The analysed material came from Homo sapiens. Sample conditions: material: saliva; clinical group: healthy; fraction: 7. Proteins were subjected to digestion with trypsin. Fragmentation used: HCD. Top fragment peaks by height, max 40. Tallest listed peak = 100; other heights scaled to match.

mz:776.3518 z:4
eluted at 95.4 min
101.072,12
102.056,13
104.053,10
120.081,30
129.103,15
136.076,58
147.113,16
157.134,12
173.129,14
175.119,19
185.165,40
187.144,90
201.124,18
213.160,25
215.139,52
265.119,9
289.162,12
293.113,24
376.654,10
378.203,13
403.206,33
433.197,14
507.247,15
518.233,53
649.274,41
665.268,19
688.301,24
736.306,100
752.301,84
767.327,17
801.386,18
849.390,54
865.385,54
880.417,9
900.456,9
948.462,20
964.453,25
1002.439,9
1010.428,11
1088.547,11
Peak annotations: 175.119 = y1 | 289.162 = y2 | 403.206 = y3 | 518.233 = y4 | 665.268 = y5 | 752.301 = y6 | 376.654 = y6++ | 865.385 = y7 | 433.197 = y7++ | 964.453 = y8 | 215.139 = b2 | 378.203 = b3 | 507.247 = b4 | 767.327 = b6 | 880.417 = b7 | 688.301 = y6-CH4SO | 801.386 = y7-CH4SO | 900.456 = y8-CH4SO | 187.144 = a2 | 173.129 = int(LS-CO) | 185.165 = int(VL-CO) | 201.124 = int(LS) | 213.160 = int(VL) | 265.119 = int(YE-CO) | 293.113 = int(YE) | 101.072 = Q immonium | 102.056 = E immonium | 104.053 = M immonium | 136.076 = Y immonium
Assignment: TLYEMELSQMQSHASDTSVVLSM(ox)DNNR (more likely than not, 75%); else TLYEMELSQM(ox)QSHASDTSVVLSMDNNR (less likely, 20%)
These differ only in where the modification sits.
From protein: Keratin, type II cytoskeletal 2 oral (KRT76, Q01546)
Protein's organism: Homo sapiens
Precursor neutral mass: 3101.378 Da